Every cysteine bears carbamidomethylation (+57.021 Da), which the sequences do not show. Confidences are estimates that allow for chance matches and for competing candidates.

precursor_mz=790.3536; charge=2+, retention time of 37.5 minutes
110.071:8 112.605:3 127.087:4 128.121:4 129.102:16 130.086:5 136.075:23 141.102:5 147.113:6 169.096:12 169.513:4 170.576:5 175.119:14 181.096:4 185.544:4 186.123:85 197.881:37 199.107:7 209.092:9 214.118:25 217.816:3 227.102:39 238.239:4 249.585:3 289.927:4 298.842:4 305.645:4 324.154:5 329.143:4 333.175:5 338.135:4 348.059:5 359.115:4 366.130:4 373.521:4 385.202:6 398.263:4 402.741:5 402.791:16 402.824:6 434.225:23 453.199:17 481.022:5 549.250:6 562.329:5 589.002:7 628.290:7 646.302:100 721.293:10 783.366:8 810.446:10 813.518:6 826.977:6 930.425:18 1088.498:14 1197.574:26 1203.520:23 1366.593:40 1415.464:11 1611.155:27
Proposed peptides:
- NVYDSAFHPDTGEK 0.99
Chemical formula: C69H98N18O25
Precursor mass error: -1.5 ppm
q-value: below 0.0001
Protein: Sidoreflexin (A0A5K4EZF7)
Protein positions: 78-91
Species: Schistosoma mansoni
Precursor neutral mass: 1578.693 Da
Peak assignments: {"110.071": "H immonium", "129.102": "y1-H2O", "130.086": "y1-NH3", "136.075": "Y immonium", "147.113": "y1", "186.123": "a2", "214.118": "b2", "333.175": "y3", "366.130": "internal-YDS", "434.225": "y4", "549.250": "y5", "628.290": "y6-H2O", "646.302": "y6", "783.366": "y7", "930.425": "y8", "1088.498": "y10", "1203.520": "y11", "1366.593": "y12"}

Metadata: Species of origin: Schistosoma mansoni. Sample conditions: material: esophageal fragment of adult worm; time: adult, 45 days after mouse infection. Proteolysis was carried out with trypsin. Instrument | Q Exactive HF.